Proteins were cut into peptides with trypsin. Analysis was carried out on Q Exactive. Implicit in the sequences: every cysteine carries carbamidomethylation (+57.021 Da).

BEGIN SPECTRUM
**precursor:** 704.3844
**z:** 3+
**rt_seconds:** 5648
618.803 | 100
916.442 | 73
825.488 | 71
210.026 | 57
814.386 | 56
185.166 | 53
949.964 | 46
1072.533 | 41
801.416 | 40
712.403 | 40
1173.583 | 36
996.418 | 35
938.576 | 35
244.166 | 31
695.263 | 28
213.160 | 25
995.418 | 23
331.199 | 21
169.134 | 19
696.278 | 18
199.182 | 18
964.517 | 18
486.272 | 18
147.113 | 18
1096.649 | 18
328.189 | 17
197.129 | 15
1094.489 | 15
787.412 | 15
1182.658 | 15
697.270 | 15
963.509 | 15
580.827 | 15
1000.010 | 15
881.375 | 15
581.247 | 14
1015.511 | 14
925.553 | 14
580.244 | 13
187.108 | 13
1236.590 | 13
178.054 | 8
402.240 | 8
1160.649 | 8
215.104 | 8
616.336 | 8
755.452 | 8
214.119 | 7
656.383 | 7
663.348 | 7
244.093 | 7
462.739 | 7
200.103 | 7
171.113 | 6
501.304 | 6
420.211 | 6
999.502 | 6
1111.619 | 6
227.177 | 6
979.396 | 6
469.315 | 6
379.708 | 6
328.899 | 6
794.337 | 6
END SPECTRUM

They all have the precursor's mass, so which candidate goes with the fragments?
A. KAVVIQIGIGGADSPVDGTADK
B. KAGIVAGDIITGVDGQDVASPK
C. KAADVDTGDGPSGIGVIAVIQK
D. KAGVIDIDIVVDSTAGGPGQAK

KAGIVAGDIITGVDGQDVASPK, choice B. Matched b and y ions: 1 for A, 16 for B, 2 for C and 3 for D.

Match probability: 0.99
Interpreted peaks:
* 147.113 = y(1)
* 244.093 = int. AGD
* 244.166 = y(2)
* 331.199 = y(3)
* 402.240 = y(4)
* 469.315 = b(5)
* 501.304 = y(5)
* 616.336 = y(6)
* 712.403 = b(8)
* 801.416 = y(8)
* 825.488 = b(9)
* 916.442 = y(9)
* 938.576 = b(10)
* 1015.511 = y(10)
* 1072.533 = y(11)
* 1096.649 = b(12)
* 1173.583 = y(12)